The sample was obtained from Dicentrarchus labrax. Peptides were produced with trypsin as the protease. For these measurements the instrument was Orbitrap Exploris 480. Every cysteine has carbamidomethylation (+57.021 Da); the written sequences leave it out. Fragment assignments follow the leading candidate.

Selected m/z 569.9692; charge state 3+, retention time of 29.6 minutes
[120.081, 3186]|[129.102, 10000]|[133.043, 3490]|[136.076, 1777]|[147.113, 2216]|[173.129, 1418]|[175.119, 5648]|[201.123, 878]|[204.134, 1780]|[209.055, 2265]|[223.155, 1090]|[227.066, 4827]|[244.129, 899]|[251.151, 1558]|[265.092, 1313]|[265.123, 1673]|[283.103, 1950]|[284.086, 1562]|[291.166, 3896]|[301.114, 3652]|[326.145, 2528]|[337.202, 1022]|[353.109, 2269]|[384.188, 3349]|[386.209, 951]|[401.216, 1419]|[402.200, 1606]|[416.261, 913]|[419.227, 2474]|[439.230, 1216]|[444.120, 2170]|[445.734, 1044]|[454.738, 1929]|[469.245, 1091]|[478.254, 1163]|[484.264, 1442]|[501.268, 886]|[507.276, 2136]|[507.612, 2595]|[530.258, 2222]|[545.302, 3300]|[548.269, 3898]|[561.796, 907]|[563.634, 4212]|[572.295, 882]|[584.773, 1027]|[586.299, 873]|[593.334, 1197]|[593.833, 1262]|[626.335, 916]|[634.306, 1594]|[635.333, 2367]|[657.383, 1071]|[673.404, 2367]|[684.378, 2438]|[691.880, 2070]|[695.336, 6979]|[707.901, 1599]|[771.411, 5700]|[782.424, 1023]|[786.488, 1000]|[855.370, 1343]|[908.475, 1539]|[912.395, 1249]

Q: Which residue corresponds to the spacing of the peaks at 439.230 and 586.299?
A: Peak-to-peak difference 147.069; matches phenylalanine (F), residue mass 147.068.

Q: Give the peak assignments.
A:
y1 +R 175.12
y4 +HAT 484.26
y6 +IS 684.38
y7 +S 771.41
y7++ 386.21
y8 +H 908.48
y8++ 454.74
y11++ +FTL 635.33
y12++ +L 691.88
y13+++ +H 507.28
b3 +STH 326.15
b4 +L 439.23
b5 +F 586.30
b8++ +TLH 469.25
y8-H2O++ 445.73
y11-H2O++ 626.34
b7-H2O 782.42
Imm-F 120.08
y13+++ isotope 507.61

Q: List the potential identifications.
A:
- STHLFTLHSISHATR: 99%